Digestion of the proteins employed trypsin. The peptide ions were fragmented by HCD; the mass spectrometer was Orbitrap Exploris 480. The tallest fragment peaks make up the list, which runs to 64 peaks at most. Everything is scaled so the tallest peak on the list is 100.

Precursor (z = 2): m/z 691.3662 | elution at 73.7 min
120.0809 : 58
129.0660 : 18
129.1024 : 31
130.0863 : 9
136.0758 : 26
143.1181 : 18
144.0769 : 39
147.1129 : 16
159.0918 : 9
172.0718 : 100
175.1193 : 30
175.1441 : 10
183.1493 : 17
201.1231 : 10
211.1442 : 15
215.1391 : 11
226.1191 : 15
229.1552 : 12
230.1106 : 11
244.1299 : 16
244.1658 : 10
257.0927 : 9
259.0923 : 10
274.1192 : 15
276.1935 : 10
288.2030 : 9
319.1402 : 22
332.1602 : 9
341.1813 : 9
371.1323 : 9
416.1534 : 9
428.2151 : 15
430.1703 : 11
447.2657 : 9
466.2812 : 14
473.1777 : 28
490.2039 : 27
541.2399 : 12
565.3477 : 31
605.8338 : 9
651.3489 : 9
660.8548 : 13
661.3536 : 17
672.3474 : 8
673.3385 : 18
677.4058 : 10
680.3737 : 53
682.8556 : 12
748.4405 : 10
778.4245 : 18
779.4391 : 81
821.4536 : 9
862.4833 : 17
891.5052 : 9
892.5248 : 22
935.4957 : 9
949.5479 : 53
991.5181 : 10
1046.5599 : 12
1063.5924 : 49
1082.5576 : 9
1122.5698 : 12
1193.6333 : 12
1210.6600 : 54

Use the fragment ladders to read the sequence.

Taking the precursor at m/z 691.3662 with its charge of 2+, we get a neutral mass of 1380.718 Da.

Start at 19.018 (water plus a proton) and follow the y series from the C-terminus:
y1 147.1129: +128.0951 = K
y3 466.2812: +319.1683 = maybe R + Y; order not shown
y4 565.3477: +99.0665 = V
y5 680.3737: +115.0260 = D
y6 779.4391: +99.0654 = V
y7 892.5248: +113.0857 = L/I
y8 949.5479: +57.0231 = G
y9 1063.5924: +114.0445 = N
y10 1210.6600: +147.0676 = F
Gap between the last y ion and the whole peptide (MH+): 171.07 = maybe G + N; order not shown

Take a proton (1.007) as the start and read the b series from the N-terminus:
b? 172.0718: +171.0645 = maybe G + N; order not shown
b? 319.1402: +147.0684 = F
b? 490.2039: +171.0637 = maybe G + N; order not shown

What the steps support is (171.0645 Da)FNGLVDV(319.1683 Da)K; they leave the rest open. Leu and Ile weigh the same, so both are written L.

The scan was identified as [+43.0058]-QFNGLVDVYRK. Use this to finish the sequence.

[+43.0058]-Q accounts for the 171.0645 gap (calc. 171.064).
YR accounts for the 319.1683 gap (calc. 319.164).
Total: 1380.715 Da calculated, 1380.718 Da from the precursor.

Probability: 90%
Fragment annotation: imm(F) = 120.08; y1-H2O = 129.10; y1-NH3 = 130.09; imm(Y) = 136.08; a1 = 144.08; y1 = 147.11; b1 = 172.07; b2 = 319.14; b3-NH3 = 416.15; y3 = 466.28; b4-NH3 = 473.18; b4 = 490.20; y4 = 565.35; y10++ = 605.83; y5 = 680.37; prec-NH3++ = 682.86; y6 = 779.44; y7 = 892.52; y8 = 949.55; y9-NH3 = 1046.56; y9 = 1063.59; y10-NH3 = 1193.63; y10 = 1210.66